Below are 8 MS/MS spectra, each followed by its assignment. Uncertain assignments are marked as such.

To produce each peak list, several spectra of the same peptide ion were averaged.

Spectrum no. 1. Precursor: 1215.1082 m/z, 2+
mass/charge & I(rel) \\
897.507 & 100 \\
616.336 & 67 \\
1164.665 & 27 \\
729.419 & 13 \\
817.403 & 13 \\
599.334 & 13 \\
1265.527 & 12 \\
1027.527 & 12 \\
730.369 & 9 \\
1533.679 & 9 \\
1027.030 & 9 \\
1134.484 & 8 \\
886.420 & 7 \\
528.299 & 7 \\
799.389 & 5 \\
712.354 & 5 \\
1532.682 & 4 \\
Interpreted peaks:
616.336: y5
729.419: y6
897.507: y8
1164.665: y11
528.299: b5
599.334: b6
730.369: b7
817.403: b8
1134.484: b11
1265.527: b12
1532.682: b15
712.354: b7-H2O
799.389: b8-H2O
886.420: b9-H2O
Hits:
#1 LTIAEAMSSDDMPGIPALPVSWK [good]
Mods: none
Monoisotopic mass: 2428.2018 Da

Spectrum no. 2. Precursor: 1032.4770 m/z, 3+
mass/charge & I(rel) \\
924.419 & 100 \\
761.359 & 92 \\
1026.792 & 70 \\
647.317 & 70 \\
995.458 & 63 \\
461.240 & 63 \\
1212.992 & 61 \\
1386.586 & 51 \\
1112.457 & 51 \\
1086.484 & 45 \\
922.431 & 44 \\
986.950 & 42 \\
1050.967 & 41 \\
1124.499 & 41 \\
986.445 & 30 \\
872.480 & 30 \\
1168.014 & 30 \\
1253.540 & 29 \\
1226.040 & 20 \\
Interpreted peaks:
461.240: y4
647.317: y5
761.359: y6
924.419: y7
995.458: y8
1124.499: y9
1253.540: y10
1112.457: y19++
1212.992: y21++
1386.586: y24++
872.480: b8
986.445: b18++
1050.967: b19++
1086.484: b20++
1168.014: b21++
1026.792: precursor-NH3+++
986.950: b18++ M+1
Hits:
#1 PIIFSLSNPTSHSEC[+57.0215]TAEEAYNWTQGR [good]
Mods: carbamidomethylation on C15
Monoisotopic mass: 3094.4091 Da

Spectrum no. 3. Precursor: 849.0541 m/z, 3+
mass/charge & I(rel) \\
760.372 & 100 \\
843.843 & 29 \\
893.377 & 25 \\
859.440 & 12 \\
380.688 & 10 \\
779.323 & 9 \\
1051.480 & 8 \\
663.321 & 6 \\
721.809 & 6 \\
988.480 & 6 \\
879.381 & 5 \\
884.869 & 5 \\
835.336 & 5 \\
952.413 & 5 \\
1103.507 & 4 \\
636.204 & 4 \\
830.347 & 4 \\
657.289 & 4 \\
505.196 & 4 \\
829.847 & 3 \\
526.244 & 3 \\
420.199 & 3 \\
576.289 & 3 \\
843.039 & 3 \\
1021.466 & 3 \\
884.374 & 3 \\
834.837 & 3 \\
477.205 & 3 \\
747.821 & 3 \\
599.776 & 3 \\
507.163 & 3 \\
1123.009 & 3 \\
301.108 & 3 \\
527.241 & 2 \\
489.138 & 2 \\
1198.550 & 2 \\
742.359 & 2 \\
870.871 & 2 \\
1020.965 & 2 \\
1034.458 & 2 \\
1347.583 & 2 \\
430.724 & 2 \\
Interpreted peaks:
420.199: y4
576.289: y6
663.321: y7
760.372: y8
380.688: y8++
859.440: y9
988.480: y10
1103.507: y11
1347.583: y13
747.821: y14++
1020.965: y19++
1123.009: y21++
301.108: b3
505.196: b5
952.413: b9
1051.480: b10
526.244: b10++
1198.550: b11
599.776: b11++
657.289: b12++
721.809: b13++
779.323: b14++
843.843: b15++
893.377: b16++
742.359: y8-H2O
835.336: b8-H2O
1034.458: b10-NH3
834.837: b15-H2O++
884.374: b16-H2O++
884.869: b16-NH3++
477.205: a5
843.039: precursor-H2O+++
489.138: internal DEDE
507.163: internal FDED
527.241: internal PSGVDA
1021.466: y19++ M+1
Hits:
#1 N[+0.9840]NAGFPHNVVFDEDEVPSGVDASK [tentative]
#2 NN[+0.9840]AGFPHNVVFDEDEVPSGVDASK [tentative]
The doubt is over which residue is modified.

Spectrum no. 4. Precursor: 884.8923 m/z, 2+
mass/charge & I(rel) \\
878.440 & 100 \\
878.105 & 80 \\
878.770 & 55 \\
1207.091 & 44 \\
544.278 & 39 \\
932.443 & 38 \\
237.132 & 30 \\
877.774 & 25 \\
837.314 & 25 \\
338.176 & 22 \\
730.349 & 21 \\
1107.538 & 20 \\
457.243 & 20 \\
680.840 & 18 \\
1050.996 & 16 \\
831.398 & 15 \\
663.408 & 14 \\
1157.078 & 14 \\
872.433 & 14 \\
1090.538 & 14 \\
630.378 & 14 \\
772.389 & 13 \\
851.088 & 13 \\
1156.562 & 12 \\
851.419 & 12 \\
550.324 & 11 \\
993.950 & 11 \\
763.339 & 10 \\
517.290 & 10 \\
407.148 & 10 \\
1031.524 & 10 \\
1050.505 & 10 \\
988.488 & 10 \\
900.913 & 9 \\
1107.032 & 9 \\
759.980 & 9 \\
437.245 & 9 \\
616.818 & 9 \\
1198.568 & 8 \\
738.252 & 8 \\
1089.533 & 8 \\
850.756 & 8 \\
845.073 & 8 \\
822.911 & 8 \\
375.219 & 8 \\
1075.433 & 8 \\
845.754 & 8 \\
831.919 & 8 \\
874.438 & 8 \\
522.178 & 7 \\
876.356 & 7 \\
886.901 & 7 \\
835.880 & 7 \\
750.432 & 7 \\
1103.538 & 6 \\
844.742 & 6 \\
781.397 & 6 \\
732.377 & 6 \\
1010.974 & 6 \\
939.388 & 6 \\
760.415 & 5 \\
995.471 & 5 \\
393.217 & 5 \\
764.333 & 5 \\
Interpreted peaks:
457.243: y4
544.278: y5
730.349: y6
831.398: y7
932.443: y8
1031.524: y9
763.339: y13++
407.148: b3
522.178: b4
738.252: b6
837.314: b7
876.356: precursor-NH3++
Hits:
#1 N[+0.9840]QYDTDVTTWSPQGR [fair]
#2 NQ[+0.9840]YDTDVTTWSPQGR [speculative]
The doubt is over which residue is modified.

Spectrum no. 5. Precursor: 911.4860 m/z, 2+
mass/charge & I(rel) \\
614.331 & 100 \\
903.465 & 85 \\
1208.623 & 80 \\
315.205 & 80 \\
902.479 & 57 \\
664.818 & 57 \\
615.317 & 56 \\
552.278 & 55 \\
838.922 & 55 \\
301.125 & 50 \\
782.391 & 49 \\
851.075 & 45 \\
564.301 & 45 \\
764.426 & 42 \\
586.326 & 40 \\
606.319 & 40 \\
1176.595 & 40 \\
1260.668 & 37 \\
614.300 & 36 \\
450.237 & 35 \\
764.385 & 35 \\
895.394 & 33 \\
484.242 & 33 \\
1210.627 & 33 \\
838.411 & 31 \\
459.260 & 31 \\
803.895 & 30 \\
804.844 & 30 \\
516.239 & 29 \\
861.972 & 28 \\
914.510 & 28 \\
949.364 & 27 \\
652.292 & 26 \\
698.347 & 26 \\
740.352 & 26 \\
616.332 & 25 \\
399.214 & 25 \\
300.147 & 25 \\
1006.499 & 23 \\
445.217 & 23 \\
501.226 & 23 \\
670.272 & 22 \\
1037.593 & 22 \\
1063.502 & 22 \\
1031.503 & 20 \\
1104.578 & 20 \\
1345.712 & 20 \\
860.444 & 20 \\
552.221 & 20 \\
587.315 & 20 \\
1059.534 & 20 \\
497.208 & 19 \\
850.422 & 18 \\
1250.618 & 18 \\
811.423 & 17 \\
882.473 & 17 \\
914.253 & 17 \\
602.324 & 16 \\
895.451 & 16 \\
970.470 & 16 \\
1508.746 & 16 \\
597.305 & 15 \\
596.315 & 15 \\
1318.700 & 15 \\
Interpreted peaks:
315.205: y3
764.426: y7
1208.623: y11
1345.712: y12
1508.746: y13
811.423: y14++
614.331: b5
782.391: b7
838.411: b15++
664.818: y12-NH3++
459.260: b4-H2O
596.315: b5-H2O
764.385: b7-H2O
586.326: a5
902.479: precursor-H2O++
450.237: internal HVVN
838.922: b15++ M+1
Hits:
#1 LSLYHPAEFHVVNPAK [firm]
Mods: none
Monoisotopic mass: 1820.9574 Da

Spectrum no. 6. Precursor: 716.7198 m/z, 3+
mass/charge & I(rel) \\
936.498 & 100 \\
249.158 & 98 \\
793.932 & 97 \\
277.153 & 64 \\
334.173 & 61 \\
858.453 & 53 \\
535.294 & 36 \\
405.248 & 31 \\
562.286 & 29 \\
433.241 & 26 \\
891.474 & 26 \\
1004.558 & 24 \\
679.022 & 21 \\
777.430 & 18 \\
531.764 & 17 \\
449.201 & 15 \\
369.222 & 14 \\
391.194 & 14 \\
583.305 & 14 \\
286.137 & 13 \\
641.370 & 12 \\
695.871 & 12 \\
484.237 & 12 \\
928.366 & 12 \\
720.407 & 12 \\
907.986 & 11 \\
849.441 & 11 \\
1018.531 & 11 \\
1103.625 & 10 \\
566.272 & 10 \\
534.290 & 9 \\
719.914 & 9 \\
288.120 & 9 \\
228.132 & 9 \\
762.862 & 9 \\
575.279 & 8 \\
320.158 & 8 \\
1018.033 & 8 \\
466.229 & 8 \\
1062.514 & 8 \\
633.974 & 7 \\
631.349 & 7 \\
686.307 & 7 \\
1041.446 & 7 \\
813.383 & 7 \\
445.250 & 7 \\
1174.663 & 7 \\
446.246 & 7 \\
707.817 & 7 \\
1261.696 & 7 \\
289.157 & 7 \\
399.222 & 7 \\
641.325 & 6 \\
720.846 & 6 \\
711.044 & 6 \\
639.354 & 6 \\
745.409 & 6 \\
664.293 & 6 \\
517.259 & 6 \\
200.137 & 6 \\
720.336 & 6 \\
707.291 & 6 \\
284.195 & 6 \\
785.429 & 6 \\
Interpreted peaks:
535.294: y5
720.407: y7
777.430: y8
891.474: y9
446.246: y9++
1004.558: y10
1103.625: y11
1174.663: y12
1261.696: y13
631.349: y13++
695.871: y14++
745.409: y15++
793.932: y16++
858.453: y17++
907.986: y18++
936.498: y19++
1018.033: y20++
679.022: y20+++
277.153: b2
334.173: b3
433.241: b4
562.286: b5
849.441: y17-H2O++
641.325: b6-H2O
249.158: a2
405.248: a4
534.290: a5
711.044: precursor-NH3+++
200.137: internal LN-CO
228.132: internal LN
284.195: internal AVL
286.137: internal GVE
288.120: internal ESA
320.158: internal YGV
449.201: internal YGVE
484.237: internal PVESA
583.305: internal PVESAV
1018.531: y20++ M+1
Hits:
#1 LYGVEPVESAVLNGGKPGPHK [firm]
Mods: none
Monoisotopic mass: 2147.1375 Da
Protein's organism: Zea mays

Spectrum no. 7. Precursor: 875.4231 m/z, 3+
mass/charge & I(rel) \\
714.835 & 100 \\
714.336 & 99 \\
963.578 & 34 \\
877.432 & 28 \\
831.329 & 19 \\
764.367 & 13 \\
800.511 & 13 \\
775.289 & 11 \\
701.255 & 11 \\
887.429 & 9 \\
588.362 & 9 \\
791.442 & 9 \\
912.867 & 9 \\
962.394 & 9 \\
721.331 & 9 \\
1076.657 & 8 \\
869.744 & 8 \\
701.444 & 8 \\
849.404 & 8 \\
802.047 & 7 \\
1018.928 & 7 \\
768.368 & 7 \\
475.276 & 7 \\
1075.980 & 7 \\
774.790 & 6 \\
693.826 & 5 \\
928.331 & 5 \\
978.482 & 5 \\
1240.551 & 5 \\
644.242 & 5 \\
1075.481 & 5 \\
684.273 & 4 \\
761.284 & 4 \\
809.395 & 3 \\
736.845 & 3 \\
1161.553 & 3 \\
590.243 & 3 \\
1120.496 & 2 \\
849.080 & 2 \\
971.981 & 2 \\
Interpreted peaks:
475.276: y4
588.362: y5
701.444: y6
800.511: y7
963.578: y8
1076.657: y9
791.442: y13++
684.273: b6
928.331: b8
701.255: b12++
774.790: b13++
831.329: b14++
912.867: b15++
962.394: b16++
1018.928: b17++
1075.481: b18++
869.744: precursor-NH3+++
1075.980: b18++ M+1
Hits:
#1 MATHQDEDDDKDFIYVLLSLQK [good]
Mods: none
Monoisotopic mass: 2623.2476 Da
Protein's organism: Zea mays

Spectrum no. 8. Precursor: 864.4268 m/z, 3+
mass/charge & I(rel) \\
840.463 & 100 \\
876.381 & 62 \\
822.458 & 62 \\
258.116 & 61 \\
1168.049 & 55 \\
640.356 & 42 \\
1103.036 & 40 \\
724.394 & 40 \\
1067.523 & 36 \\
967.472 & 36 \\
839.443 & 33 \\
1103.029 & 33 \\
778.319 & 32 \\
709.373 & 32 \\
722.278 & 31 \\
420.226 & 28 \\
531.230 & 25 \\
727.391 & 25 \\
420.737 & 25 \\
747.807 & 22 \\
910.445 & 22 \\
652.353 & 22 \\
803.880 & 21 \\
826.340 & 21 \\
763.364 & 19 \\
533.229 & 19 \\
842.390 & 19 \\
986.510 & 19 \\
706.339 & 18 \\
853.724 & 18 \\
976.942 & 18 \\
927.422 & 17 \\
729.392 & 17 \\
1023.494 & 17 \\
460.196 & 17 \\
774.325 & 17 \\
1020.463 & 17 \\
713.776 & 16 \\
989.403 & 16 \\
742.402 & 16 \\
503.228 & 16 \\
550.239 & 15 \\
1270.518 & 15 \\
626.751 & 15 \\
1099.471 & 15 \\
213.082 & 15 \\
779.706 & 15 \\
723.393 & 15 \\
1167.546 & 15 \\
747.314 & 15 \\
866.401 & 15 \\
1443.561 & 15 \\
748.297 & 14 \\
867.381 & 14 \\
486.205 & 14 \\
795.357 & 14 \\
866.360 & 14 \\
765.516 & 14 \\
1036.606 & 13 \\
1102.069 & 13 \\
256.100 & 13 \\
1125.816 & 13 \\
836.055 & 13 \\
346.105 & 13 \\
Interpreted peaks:
706.339: y6
763.364: y7
1270.518: y12
778.319: y15++
876.381: y17++
640.356: b6
727.391: b7
840.463: b8
1036.606: b10
626.751: y12-H2O++
867.381: y17-H2O++
967.472: y19-H2O++
709.373: b7-H2O
822.458: b8-H2O
Hits:
#1 LINEAVSIPVIGDGDN[+0.9840]GYGNSMNIK [good]
Mods: deamidation on N16
Monoisotopic mass: 2590.2585 Da

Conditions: The sample was obtained from Zea mays. Fragmentation by CID.